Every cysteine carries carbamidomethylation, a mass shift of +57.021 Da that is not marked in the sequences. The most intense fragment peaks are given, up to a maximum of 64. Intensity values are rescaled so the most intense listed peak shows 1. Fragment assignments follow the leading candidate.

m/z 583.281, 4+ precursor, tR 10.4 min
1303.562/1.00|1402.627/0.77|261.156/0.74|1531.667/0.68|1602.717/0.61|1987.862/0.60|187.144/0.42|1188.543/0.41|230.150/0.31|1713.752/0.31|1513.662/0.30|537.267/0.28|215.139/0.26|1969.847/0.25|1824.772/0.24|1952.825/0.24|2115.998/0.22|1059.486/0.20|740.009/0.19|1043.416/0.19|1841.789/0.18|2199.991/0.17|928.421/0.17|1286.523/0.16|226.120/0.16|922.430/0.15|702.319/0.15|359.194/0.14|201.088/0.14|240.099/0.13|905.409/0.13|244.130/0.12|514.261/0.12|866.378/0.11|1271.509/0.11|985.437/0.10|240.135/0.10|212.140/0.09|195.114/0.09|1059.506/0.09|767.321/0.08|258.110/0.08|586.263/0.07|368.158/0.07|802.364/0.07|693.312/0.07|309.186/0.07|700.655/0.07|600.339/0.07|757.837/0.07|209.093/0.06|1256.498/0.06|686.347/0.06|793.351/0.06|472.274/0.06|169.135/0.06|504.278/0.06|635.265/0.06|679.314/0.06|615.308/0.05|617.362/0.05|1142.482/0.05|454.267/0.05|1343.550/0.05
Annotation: 261.16 y2; 537.27 y4; 922.43 y7; 1059.51 y8; 1188.54 y9; 1303.56 y10; 1402.63 y11; 1531.67 y12; 1602.72 y13; 1987.86 y16; 2116.00 y17; 215.14 b2; 472.27 b4; 600.34 b5; 244.13 y2-NH3; 635.27 y5-NH3; 905.41 y7-NH3; 586.26 y9-NH3++; 1286.52 y10-NH3; 693.31 y11-NH3++; 1513.66 y12-H2O; 757.84 y12-NH3++; 793.35 y13-NH3++; 1713.75 y14-NH3; 1841.79 y15-NH3; 1969.85 y16-H2O; 985.44 y16-H2O++; 2199.99 y18-NH3; 454.27 b4-H2O; 187.14 a2; 201.09 internal AE; 212.14 internal TK-H2O; 230.15 internal TK; 240.10 internal EQ-H2O; 258.11 internal EQ; 359.19 internal TKE; 514.26 internal KEQQ
Rank 1: LTKEQQAEVDEHNRDFENK - 99%
Mods: none
Elemental formula: C97H152N30O37
Calculated mass: 2329.0935 Da
Intensity explained: 77%
Bond coverage: 13 of 18
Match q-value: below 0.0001
From protein: Uncharacterized protein (SMACR_08786, A0A8S8ZN36)
Position in protein: 166-184
Species: Sordaria macrospora
Neutral mass: 2329.095 Da
Order not fixed by the main ion series: L1-T2, N13-D15, F16-E17, N18-K19

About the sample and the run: The sample comes from Sordaria macrospora. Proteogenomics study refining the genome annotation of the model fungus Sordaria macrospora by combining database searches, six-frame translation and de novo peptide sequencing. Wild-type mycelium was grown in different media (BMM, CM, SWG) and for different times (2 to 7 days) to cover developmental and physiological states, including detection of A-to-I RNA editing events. Sample conditions: strain: R19027 (wild type); genotype: wild type; genome: PRJNA391581; material: mycelium; time: 7 days; medium: BMM liquid medium; method: trypsin digestion, pH 8. The protein sample was treated with trypsin for digestion.